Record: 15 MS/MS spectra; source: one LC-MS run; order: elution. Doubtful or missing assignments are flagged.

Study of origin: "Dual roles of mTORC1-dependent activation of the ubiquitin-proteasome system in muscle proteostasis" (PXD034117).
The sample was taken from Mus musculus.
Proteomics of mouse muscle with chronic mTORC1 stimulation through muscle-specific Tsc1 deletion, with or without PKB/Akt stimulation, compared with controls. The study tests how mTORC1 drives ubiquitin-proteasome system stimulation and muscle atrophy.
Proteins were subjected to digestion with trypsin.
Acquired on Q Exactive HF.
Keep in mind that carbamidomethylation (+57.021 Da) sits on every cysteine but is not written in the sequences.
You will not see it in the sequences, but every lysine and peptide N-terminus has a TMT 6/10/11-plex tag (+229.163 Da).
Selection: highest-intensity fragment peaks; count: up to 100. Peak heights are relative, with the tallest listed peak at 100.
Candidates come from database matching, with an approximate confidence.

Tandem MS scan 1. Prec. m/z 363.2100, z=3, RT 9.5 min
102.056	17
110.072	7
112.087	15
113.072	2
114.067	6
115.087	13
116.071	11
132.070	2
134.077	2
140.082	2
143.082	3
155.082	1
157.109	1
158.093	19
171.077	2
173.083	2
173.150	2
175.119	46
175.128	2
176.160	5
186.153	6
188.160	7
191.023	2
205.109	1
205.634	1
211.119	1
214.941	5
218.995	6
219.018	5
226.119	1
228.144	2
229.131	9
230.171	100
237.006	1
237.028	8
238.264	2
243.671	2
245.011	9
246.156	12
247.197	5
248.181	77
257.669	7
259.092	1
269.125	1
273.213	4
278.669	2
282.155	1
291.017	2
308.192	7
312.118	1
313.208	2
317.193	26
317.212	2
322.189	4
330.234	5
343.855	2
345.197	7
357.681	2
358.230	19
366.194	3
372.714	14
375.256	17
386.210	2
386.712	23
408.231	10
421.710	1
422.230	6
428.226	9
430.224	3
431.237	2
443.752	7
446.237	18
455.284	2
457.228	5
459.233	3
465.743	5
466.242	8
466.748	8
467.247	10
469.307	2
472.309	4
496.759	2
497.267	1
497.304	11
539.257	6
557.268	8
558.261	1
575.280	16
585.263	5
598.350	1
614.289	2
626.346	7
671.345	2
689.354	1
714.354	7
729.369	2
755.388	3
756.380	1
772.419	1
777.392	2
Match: no confident match

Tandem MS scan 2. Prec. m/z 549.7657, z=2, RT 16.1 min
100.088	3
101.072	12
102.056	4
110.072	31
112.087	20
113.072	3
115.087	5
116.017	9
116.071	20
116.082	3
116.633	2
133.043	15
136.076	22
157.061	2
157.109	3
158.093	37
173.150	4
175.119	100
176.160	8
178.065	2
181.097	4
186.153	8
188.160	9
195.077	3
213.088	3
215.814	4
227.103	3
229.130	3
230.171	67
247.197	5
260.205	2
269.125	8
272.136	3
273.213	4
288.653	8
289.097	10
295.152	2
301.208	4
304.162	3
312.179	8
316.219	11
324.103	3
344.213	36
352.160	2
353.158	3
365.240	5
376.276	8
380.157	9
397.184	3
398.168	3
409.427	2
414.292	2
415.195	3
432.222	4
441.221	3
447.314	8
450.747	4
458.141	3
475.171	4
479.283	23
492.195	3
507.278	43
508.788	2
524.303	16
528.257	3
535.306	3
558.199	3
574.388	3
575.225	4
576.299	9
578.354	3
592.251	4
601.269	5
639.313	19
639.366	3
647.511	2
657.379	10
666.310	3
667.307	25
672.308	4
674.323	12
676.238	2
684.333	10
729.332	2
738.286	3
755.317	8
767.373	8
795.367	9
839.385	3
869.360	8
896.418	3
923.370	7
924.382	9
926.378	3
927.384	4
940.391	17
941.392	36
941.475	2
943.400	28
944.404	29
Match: no confident match

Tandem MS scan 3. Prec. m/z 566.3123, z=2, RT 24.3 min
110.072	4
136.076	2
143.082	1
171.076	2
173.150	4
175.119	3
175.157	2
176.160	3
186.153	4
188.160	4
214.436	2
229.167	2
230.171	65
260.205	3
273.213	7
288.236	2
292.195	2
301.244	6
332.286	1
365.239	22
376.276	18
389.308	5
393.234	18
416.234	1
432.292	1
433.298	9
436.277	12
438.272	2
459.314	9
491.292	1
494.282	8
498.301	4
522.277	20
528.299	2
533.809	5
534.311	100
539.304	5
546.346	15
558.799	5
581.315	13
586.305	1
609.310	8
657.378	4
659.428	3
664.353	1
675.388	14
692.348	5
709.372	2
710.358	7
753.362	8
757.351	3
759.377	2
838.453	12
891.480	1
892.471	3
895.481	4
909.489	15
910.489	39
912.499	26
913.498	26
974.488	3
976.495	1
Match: not identified

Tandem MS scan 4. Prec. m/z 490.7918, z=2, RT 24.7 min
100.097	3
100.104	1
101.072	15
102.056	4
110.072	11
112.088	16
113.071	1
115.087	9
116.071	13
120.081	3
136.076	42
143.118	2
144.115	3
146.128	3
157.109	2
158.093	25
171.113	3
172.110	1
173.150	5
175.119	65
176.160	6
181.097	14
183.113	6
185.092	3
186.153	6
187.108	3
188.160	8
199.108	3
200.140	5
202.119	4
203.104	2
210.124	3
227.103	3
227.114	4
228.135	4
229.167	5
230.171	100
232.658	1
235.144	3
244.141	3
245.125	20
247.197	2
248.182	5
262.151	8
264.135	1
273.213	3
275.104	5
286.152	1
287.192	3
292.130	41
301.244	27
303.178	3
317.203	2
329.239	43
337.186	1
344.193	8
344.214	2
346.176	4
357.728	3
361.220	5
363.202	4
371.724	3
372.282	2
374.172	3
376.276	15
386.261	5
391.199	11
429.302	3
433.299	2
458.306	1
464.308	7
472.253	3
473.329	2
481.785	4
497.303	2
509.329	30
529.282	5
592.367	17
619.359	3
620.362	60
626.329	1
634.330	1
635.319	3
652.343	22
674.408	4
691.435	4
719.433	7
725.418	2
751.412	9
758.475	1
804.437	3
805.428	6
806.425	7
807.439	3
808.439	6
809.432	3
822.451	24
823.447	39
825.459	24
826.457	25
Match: unknown

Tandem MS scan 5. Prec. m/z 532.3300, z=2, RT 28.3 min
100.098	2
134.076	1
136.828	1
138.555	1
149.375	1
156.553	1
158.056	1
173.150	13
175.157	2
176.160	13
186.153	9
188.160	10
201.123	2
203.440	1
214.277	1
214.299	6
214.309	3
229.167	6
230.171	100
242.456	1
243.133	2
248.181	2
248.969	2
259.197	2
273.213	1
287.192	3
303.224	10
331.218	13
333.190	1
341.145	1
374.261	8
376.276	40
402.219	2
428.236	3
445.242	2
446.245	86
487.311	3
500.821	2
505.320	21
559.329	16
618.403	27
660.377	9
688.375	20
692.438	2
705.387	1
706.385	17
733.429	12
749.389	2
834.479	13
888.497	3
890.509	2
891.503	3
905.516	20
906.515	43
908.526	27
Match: no peptide assigned

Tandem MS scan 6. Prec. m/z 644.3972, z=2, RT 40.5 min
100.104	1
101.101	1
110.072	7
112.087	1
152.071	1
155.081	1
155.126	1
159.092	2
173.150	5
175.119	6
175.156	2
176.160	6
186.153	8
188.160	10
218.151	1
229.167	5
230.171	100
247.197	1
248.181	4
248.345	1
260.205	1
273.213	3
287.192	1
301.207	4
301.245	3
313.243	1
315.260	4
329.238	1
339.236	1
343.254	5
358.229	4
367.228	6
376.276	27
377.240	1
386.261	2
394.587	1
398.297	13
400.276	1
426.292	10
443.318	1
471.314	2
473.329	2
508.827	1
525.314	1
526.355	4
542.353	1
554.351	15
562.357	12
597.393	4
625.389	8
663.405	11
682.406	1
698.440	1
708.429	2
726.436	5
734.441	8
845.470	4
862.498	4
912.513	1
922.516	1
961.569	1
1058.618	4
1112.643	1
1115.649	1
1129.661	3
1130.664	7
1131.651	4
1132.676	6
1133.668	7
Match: PVQATWK
Conf.: 90%
Lower-ranked matches: none in contention
Precursor mass error: +3.6 ppm
Residues the ladder does not order: none
Explained peaks: 159.092 immonium W; 230.171 whole tag; 376.276 y(1); 398.297 a(2); 426.292 b(2); 526.355 a(3); 554.351 b(3); 562.357 y(2); 597.393 a(4); 625.389 b(4); 663.405 y(3); 698.440 a(5); 708.429 b(5)-18; 726.436 b(5); 734.441 y(4); 845.470 y(5)-17; 862.498 y(5); 912.513 b(6); 961.569 y(6)

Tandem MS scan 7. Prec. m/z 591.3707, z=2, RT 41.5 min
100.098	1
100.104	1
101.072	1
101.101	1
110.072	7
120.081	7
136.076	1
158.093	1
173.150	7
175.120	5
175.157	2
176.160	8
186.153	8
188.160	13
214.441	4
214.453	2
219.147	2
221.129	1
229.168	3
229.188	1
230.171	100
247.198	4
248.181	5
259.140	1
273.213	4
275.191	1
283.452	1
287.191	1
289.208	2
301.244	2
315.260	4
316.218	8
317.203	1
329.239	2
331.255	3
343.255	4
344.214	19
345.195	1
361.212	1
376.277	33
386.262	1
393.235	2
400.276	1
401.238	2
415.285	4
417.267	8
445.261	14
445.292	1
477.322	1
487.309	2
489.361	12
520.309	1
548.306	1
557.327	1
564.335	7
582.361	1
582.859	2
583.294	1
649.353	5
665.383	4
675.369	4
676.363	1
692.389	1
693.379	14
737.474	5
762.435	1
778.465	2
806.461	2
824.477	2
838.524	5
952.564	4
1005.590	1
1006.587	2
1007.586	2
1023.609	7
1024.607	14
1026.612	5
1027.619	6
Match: unassigned

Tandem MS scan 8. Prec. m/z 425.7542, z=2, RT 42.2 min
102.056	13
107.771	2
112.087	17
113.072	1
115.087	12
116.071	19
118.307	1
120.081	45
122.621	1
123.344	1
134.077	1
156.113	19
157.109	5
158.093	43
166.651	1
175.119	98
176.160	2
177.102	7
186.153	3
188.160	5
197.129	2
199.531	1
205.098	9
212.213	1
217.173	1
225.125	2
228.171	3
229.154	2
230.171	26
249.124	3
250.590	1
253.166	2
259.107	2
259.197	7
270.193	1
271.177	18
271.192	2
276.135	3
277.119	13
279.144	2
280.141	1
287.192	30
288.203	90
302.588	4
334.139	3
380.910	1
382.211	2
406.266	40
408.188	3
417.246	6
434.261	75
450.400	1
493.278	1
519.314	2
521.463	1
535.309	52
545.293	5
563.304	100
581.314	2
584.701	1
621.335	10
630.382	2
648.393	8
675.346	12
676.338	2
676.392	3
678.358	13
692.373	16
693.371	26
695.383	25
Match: unassigned

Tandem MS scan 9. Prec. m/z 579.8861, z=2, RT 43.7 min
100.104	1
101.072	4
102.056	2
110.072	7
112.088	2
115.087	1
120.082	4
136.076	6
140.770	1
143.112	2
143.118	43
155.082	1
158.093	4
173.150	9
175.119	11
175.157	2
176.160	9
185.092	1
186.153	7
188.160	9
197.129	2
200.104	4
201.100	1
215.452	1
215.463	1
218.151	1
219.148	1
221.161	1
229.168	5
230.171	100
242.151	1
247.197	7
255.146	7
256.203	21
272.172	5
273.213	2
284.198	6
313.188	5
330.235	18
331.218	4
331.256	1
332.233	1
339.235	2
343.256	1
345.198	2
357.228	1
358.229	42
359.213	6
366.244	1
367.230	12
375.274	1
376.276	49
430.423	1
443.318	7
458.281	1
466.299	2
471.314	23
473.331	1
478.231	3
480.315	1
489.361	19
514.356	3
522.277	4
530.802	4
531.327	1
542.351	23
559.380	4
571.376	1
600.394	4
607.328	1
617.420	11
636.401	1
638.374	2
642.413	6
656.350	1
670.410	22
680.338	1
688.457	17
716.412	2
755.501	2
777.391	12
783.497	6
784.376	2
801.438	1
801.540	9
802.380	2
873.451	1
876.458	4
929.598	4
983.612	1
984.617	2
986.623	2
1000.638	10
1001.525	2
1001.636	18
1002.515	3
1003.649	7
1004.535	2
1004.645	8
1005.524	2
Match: not identified

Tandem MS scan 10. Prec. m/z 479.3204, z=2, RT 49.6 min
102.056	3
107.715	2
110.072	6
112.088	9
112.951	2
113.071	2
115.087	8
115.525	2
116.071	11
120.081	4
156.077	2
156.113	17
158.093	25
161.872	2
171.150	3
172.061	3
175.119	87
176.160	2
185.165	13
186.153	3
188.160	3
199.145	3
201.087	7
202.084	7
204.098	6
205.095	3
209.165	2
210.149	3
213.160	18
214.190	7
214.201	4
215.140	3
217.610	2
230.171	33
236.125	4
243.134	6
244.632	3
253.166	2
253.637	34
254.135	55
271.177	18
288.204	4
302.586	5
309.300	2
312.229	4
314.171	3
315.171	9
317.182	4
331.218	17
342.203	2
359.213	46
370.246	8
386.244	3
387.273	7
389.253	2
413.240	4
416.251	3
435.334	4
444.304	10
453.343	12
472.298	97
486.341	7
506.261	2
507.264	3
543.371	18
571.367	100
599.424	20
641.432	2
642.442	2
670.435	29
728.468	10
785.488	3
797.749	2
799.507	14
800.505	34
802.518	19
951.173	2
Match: no reliable match

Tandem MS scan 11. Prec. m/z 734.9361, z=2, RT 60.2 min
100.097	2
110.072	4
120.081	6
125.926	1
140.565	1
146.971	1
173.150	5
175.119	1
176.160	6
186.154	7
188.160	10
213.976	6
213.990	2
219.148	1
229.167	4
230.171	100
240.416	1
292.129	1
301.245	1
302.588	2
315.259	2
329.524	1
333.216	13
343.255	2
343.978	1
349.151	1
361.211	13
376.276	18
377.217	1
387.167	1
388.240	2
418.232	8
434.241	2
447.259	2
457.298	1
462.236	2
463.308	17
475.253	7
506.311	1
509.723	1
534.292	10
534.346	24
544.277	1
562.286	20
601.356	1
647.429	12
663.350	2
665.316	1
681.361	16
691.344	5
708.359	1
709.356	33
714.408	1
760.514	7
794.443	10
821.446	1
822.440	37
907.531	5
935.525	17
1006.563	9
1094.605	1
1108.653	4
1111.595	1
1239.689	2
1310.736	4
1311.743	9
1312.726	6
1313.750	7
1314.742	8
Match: not identified

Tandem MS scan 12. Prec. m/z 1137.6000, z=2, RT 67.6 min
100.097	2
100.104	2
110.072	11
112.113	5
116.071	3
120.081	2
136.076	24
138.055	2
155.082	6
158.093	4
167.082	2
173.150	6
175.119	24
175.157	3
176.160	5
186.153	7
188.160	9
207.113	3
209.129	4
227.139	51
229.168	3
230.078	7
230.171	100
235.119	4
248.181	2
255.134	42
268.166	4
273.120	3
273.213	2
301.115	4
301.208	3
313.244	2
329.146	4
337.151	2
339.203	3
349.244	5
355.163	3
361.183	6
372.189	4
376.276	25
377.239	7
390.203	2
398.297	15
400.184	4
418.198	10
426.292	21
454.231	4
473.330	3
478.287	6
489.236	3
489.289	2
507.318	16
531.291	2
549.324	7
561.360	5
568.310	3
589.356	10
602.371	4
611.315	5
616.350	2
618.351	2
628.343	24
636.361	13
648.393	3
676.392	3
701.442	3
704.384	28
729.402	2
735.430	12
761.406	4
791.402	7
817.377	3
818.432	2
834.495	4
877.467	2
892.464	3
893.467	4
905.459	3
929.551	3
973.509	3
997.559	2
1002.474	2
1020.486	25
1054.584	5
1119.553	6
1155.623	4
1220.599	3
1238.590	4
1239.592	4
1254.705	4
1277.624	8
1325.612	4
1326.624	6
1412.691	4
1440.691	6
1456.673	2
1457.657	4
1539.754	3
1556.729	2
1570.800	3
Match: no reliable match

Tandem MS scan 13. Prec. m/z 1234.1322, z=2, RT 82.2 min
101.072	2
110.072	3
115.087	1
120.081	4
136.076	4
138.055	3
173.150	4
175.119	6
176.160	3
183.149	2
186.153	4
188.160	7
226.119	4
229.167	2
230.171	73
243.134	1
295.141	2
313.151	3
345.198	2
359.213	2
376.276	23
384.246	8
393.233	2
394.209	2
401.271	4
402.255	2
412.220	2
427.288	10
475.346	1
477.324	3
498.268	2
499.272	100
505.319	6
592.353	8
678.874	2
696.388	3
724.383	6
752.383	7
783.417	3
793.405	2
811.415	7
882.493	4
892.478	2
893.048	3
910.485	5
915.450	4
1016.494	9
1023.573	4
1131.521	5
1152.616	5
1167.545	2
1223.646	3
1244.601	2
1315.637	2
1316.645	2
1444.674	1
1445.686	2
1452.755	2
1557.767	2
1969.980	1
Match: none found

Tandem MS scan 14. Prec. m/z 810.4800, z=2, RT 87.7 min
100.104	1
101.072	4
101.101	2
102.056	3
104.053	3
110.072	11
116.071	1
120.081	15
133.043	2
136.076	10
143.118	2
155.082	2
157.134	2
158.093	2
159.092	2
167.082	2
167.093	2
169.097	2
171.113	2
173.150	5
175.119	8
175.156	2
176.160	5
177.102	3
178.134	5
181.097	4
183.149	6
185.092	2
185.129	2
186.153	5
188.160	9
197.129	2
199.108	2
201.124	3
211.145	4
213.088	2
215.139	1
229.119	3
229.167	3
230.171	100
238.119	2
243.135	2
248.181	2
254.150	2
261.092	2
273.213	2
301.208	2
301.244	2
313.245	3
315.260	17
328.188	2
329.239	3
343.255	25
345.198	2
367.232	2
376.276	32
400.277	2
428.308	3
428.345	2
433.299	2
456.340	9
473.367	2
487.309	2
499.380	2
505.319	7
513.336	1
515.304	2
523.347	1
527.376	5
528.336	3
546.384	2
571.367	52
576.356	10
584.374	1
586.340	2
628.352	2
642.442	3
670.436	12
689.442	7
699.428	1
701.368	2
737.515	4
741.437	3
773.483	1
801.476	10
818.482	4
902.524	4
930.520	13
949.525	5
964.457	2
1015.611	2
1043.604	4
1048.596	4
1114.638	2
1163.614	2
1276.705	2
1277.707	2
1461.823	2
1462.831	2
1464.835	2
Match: no confident match

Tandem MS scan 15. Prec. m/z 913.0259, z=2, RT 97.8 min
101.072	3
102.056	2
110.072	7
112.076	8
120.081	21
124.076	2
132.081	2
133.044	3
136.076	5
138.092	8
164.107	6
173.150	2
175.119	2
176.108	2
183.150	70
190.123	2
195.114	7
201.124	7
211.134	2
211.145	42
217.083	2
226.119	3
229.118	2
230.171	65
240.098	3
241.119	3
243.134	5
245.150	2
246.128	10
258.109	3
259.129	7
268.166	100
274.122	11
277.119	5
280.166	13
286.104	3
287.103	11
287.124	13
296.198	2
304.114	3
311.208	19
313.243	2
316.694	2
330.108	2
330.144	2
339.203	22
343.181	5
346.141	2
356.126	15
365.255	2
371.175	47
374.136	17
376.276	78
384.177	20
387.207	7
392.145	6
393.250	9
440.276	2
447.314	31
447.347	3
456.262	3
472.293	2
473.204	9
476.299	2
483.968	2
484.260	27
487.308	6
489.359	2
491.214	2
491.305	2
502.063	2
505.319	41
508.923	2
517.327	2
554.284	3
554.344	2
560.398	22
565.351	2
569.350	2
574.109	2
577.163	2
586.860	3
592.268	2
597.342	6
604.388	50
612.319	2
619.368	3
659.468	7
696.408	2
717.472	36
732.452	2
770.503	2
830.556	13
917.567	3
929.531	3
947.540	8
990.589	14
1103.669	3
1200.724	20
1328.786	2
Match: none found